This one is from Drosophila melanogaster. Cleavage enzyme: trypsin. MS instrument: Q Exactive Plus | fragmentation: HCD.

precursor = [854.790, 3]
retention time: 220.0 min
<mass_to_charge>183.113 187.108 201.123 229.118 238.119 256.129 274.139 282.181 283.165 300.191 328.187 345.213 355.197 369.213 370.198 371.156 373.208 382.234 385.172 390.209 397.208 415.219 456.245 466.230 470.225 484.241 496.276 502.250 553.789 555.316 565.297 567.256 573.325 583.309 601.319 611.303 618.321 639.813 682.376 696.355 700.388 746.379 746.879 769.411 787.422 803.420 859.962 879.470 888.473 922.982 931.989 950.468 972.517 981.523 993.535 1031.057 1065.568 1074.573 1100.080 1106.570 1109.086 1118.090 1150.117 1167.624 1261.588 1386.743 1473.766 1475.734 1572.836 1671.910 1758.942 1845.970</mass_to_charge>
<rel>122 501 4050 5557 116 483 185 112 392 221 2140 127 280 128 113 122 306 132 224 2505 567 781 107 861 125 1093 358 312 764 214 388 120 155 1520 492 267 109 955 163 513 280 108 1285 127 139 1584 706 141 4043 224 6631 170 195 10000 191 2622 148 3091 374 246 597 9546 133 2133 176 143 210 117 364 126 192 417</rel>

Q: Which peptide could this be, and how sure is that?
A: DLVSSVVSGLLTIGDRFGGALDGSAR
Match confidence: 0.99

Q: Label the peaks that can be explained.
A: int. VS at 187.108, a2 at 201.123, b2 at 229.118, int. VSS-H2O at 256.129, int. VSS at 274.139, a3 at 300.191, b3 at 328.187, int. VSSV at 373.208, y4 at 390.209, b4-H2O at 397.208, b4 at 415.219, b5-H2O at 484.241, b5 at 502.250, y11 2+ at 553.789, a6 at 573.325, b6-H2O at 583.309, b6 at 601.319, y12 2+ at 611.303, y6 at 618.321, y13 2+ at 639.813, b7-H2O at 682.376, y14 2+ at 696.355, b7 at 700.388, y8 at 746.379, y15 2+ at 746.879, b8-H2O at 769.411, b8 at 787.422, y16 2+ at 803.420, y17 2+ at 859.962, y18-H2O 2+ at 879.470, y18 2+ at 888.473, y19-H2O 2+ at 922.982, y19 2+ at 931.989, y10 at 950.468, y20-H2O 2+ at 972.517, y20 2+ at 981.523, y21 2+ at 1031.057, y22-H2O 2+ at 1065.568, y22 2+ at 1074.573, y11 at 1106.570, y23-H2O 2+ at 1109.086, y23 2+ at 1118.090, y24 2+ at 1167.624, y13-NH3 at 1261.588, y15-NH3 at 1475.734

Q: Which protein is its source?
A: ATP-citrate synthase (Q6AWP8), residues 931 to 956; it is shared, with other genes numbering 1.